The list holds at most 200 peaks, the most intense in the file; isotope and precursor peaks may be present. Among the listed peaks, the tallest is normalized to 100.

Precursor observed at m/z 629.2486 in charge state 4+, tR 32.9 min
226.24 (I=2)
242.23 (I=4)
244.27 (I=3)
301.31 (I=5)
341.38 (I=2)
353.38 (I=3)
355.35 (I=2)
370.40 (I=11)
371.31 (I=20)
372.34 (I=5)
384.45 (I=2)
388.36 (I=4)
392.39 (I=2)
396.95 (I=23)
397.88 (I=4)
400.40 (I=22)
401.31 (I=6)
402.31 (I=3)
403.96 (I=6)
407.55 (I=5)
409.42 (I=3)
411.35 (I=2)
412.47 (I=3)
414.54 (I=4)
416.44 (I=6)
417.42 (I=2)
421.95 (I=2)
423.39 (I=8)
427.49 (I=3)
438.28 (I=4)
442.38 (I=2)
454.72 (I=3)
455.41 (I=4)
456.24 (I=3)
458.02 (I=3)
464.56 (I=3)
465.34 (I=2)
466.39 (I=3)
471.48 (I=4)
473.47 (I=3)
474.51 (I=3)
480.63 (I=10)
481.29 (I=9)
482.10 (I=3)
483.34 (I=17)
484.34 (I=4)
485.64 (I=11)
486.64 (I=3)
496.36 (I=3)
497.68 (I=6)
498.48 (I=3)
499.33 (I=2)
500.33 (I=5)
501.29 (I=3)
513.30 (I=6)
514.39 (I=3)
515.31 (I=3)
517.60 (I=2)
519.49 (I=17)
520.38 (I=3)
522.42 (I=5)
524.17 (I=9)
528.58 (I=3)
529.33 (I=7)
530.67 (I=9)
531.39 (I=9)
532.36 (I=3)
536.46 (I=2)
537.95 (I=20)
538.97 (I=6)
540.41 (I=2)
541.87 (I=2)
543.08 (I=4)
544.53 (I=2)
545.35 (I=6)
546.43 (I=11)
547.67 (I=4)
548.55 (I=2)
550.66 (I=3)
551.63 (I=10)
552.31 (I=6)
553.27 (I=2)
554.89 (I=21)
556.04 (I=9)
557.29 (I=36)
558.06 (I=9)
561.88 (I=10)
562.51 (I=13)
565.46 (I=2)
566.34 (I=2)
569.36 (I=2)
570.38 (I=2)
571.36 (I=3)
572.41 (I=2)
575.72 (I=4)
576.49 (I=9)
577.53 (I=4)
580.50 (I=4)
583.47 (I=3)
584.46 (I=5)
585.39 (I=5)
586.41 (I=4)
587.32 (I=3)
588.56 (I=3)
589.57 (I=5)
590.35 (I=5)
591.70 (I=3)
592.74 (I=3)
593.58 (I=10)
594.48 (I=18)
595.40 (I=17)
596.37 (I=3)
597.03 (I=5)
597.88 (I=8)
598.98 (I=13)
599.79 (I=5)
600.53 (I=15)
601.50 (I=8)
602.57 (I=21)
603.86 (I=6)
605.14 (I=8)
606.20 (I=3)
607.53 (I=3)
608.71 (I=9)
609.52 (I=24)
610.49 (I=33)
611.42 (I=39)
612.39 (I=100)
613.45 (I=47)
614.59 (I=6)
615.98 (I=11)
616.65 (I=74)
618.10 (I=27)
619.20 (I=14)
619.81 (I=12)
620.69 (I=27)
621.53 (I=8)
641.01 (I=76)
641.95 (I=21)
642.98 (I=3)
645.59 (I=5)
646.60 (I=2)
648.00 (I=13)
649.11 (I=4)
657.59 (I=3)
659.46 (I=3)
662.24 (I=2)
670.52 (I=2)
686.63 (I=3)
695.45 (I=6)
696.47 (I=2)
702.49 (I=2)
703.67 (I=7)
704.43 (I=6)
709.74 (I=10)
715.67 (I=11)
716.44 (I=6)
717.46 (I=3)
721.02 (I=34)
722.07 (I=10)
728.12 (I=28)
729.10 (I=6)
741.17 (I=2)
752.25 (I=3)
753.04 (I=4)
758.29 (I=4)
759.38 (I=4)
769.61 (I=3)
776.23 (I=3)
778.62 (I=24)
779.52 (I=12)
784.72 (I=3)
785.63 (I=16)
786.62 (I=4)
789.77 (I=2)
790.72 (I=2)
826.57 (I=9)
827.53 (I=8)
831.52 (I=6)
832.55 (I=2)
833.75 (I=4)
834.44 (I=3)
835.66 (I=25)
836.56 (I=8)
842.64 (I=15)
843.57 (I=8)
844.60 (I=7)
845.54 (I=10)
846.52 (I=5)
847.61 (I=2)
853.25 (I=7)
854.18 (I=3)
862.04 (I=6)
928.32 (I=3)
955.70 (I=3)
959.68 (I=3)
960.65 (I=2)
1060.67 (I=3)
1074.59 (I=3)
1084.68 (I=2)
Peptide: KLEC(+71.04)NGENDC(+57.02)GDNSDERDC(+57.02)GR [fair, 70%]
Observed mass: 2512.965 Da
Matched peaks: 242.23 b2, 371.31 b3, 372.34 b3 isotope, 423.39 b7^2+, 537.95 b9^2+, 545.35 b4, 554.89 y9^2+, 557.29 y14^3+, 612.39 y10^2+, 641.01 y11^2+, 721.02 y12^2+, 778.62 y13^2+, 835.66 y14^2+, 845.54 b7, 846.52 b7 isotope

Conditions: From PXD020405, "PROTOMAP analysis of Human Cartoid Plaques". Sample origin: Homo sapiens. 100 µg protein extract separated on 10% SDS-PAGE; each lane cut into 22 bands, in-gel trypsin digestion; label-free LC-MS/MS on LTQ or LTQ Orbitrap Velos. Sample conditions: material: carotid atherosclerotic plaque tissue; clinical group: carotid atherosclerosis; method: SDS-PAGE in-gel tryptic digest, label-free LC-MS/MS; fraction: gel band 4. Enzyme: trypsin. The fragmentation method was CID. Fragment tolerance: 0.5 m/z.